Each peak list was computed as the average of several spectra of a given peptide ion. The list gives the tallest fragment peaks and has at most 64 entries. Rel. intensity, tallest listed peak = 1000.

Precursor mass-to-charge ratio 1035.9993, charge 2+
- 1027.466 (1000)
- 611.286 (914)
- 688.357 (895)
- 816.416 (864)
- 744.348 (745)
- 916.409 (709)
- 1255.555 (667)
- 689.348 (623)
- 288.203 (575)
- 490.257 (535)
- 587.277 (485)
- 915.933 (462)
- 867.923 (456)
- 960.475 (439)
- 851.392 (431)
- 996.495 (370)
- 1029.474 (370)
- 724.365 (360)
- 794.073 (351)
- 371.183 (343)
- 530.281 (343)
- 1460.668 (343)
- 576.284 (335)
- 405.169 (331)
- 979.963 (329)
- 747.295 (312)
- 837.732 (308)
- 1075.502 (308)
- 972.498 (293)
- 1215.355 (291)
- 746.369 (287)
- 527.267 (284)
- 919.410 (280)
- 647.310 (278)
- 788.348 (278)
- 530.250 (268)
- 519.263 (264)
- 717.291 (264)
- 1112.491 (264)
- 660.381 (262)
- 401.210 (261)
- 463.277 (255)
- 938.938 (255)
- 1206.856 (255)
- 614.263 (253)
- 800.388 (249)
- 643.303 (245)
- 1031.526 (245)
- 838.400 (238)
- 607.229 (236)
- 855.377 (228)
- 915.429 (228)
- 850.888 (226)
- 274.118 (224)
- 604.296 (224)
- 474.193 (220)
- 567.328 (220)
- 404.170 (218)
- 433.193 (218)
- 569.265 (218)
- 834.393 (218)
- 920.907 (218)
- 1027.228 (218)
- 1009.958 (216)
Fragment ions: y2 288.20, y4 611.29, y5 724.37, y6 838.40, y8 996.50, y11 1255.56, y15(2+) 850.89, y16(2+) 915.43, b3 371.18, b6 688.36, b7 816.42, b9 960.48, b10 1075.50, b14 1460.67, parent-17(2+) 1027.47, int. QEF 405.17, y15(2+) isotope 851.39, y16(2+) isotope 915.93
Suggested sequence: LQEFGIQGSDASNIC(+57.02)YLR, very high, 99%
Mods: carbamidomethylation on C15; Cleavages seen: 10 of 17

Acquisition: The sample was sourced from Zea mays. Note that fragmentation was by CID.